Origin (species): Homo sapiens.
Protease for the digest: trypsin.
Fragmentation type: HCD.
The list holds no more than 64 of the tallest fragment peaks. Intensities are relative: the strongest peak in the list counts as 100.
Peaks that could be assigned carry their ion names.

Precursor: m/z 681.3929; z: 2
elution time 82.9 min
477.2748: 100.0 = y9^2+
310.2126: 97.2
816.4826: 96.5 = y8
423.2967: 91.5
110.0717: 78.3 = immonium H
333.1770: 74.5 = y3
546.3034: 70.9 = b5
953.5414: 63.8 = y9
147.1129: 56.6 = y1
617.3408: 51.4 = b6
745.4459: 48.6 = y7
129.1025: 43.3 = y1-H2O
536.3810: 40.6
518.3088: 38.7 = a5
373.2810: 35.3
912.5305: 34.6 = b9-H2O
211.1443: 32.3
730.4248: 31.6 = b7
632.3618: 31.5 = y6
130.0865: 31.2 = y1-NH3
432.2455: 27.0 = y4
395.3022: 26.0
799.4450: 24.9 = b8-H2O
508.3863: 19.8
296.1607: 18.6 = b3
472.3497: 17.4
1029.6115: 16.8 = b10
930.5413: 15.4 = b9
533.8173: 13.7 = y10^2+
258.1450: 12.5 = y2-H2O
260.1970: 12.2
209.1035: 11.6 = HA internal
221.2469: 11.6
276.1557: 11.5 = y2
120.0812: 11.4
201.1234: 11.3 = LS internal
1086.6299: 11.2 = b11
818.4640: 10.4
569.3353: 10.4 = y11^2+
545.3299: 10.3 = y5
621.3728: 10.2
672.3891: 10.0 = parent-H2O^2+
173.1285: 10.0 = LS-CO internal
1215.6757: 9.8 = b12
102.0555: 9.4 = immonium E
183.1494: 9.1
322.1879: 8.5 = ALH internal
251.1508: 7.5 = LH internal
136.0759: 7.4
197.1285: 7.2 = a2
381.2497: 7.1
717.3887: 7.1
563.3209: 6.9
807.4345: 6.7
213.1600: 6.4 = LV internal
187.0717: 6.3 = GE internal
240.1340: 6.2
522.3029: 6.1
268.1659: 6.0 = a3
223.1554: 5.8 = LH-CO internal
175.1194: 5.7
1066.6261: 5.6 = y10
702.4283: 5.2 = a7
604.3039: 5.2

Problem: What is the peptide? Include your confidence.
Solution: [Gln->pyro-Glu]-QIALHALSLVGEK
Confidence: 99%

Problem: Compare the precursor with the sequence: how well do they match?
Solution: Theoretical m/z = 681.3930, thus error = -0.1 ppm.